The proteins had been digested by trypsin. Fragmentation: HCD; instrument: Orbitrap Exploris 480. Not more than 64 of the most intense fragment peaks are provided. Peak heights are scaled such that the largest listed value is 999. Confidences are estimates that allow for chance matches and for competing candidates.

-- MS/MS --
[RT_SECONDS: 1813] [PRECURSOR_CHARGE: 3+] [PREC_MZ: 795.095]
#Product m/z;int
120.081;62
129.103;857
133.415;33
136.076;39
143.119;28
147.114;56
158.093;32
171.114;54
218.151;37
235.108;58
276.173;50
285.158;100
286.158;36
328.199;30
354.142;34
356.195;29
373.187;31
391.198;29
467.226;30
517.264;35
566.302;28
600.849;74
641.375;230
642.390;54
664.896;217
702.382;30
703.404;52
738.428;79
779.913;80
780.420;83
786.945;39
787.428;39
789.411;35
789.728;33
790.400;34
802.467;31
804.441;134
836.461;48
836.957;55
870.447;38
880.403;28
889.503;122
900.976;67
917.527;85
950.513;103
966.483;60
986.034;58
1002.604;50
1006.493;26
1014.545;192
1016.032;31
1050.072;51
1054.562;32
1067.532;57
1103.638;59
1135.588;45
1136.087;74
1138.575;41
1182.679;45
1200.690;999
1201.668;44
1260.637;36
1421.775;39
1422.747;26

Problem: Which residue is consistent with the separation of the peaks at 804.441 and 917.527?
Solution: Spacing 113.086 -> leucine or isoleucine (L/I), residue mass 113.084.

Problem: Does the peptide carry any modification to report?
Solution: No, nothing to report.

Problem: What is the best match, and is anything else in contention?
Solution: LGNAGAVEIHFDNKLYPLQAGR
Match confidence: 99%

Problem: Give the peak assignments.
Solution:
immonium F: 120.081
immonium Y: 136.076
a2: 143.119
y1-NH3: 158.093
b2: 171.114
b3: 285.158
y3-NH3: 286.158
a4: 328.199
b4: 356.195
b6-NH3: 467.226
b7-NH3: 566.302
y6: 641.375
y12-H2O++: 702.382
y13++: 779.913
y13++ M+1: 780.420
parent-NH3+++: 789.411
y7: 804.441
y14++: 836.461
y14++ M+1: 836.957
y15++: 900.976
y8: 917.527
y16++: 950.513
y17++: 986.034
y18++: 1014.545
y19++: 1050.072
y21++: 1135.588
y21++ M+1: 1136.087
y12: 1421.775
Probable co-eluting peptide: DFKPTLSVTAAELAK [z=2] - y1 147.114, y2 218.151, b3 391.198, y7 703.404, y8 802.467, y9 889.503, y11 1103.638, y12 1200.690